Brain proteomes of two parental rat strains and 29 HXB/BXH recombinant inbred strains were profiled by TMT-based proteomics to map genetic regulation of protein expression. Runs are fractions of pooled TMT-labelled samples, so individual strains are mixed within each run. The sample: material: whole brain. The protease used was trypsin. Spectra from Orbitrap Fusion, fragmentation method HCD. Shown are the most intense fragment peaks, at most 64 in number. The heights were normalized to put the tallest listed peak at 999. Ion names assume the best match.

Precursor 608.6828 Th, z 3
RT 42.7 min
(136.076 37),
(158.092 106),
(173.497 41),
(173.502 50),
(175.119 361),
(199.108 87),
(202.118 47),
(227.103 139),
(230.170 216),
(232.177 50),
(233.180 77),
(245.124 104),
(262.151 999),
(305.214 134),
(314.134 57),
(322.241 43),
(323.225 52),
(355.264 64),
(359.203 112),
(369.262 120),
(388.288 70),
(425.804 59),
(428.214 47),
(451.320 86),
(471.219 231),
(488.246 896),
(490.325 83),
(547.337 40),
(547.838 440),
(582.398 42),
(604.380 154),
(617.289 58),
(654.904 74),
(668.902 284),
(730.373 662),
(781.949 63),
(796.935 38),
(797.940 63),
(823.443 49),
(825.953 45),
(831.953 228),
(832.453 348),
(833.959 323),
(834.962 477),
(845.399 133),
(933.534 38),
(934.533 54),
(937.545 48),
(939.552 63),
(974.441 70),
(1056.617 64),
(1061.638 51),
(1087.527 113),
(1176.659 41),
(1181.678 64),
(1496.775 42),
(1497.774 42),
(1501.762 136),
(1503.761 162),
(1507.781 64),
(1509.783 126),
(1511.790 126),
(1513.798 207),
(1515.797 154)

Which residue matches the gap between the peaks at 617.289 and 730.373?
With a residue mass of 113.084, leucine or isoleucine (L/I) matches the gap of 113.084.

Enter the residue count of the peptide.
It has 10 residues.

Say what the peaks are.
175.119 y_1 +R | 262.151 y_2 +S | 488.246 y_4 +PE | 617.289 y_5 +E | 730.373 y_6 +L | 845.399 y_7 +D | 974.441 y_8 +E | 1087.527 y_9 +L | 369.262 b_1++ +[TMTpro]-K[TMTpro] | 425.804 b_2++ +L | 490.325 b_3++ +E | 547.838 b_4++ +D | 604.380 b_5++ +L | 668.902 b_6++ +E | 781.949 b_8++ +PE | 158.092 y_1-NH3 | 245.124 y_2-NH3 | 471.219 y_4-NH3 | 199.108 internal EP-CO | 227.103 internal EP | 314.134 internal PES | 305.214 intact tag

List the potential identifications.
[TMTpro]-K[TMTpro]LEDLEPESR
Match confidence: 99%